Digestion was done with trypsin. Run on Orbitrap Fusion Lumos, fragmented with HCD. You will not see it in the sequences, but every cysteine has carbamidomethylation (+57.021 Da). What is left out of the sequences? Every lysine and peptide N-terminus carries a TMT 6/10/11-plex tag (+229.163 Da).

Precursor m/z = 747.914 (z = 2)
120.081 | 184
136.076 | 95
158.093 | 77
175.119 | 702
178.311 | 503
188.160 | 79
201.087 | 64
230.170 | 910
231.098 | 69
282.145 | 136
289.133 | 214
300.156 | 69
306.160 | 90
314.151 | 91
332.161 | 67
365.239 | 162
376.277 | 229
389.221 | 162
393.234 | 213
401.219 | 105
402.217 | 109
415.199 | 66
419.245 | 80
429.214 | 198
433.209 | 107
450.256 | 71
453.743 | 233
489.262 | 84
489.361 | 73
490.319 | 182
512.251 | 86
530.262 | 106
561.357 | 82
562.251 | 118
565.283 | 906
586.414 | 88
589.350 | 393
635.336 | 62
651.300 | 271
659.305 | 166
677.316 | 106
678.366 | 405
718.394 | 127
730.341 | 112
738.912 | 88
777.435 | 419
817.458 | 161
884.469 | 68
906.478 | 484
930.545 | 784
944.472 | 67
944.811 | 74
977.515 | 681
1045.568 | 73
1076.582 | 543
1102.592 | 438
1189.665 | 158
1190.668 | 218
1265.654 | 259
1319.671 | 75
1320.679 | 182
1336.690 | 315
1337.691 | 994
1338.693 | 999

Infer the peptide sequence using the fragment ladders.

Precursor (2+) at m/z 747.914: neutral mass 1493.813 Da.

y series, read from the C-terminus, beginning at water plus a proton (19.018):
y1 175.119: +156.101 = R
y2 306.160: +131.041 = M
y3 419.245: +113.085 = L/I
y5 589.350: +170.105 = maybe A + V, or G + L/I; order not shown
y6 718.394: +129.044 = E
y7 817.458: +99.064 = V
y8 930.545: +113.087 = L/I
y9 1045.568: +115.023 = D
y10 1102.592: +57.024 = G
The gap from the last y ion to the whole peptide (MH+) is 392.23, which corresponds to Y with the terminal +229.16

Start at 1.007 (a proton) and follow the b series from the N-terminus:
b1 393.234: +392.227 = Y with the terminal +229.16
b2 450.256: +57.022 = G
b3 565.283: +115.027 = D
b4 678.366: +113.083 = L/I
b5 777.435: +99.069 = V
b6 906.478: +129.043 = E
b7 977.515: +71.037 = A
b8 1076.582: +99.067 = V
b9 1189.665: +113.083 = L/I
MH+ less water exceeds the last b ion by 287.15, corresponding to maybe M + R, or T + W; order not shown

The match is YGDLVEAVIMR (calculated mass 1493.811 Da). The ladders do not distinguish L from I.

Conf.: secure, 99%
Fragment assignments: y1 = 175.119 | y2 = 306.160 | y3 = 419.245 | y5 = 589.350 | y6 = 718.394 | y7 = 817.458 | y8 = 930.545 | y9 = 1045.568 | y10 = 1102.592 | b1 = 393.234 | b2 = 450.256 | b3 = 565.283 | b4 = 678.366 | b5 = 777.435 | b6 = 906.478 | b7 = 977.515 | b8 = 1076.582 | b9 = 1189.665 | y1-17 = 158.093 | y2-17 = 289.133 | y3-17 = 402.217 | a1 = 365.239 | precursor-18^2+ = 738.912 | internal-EA = 201.087 | internal-VEA-18 = 282.145 | internal-VEA = 300.156 | imm(Y) = 136.076 | tag ion = 230.170 | b9 isotope = 1190.668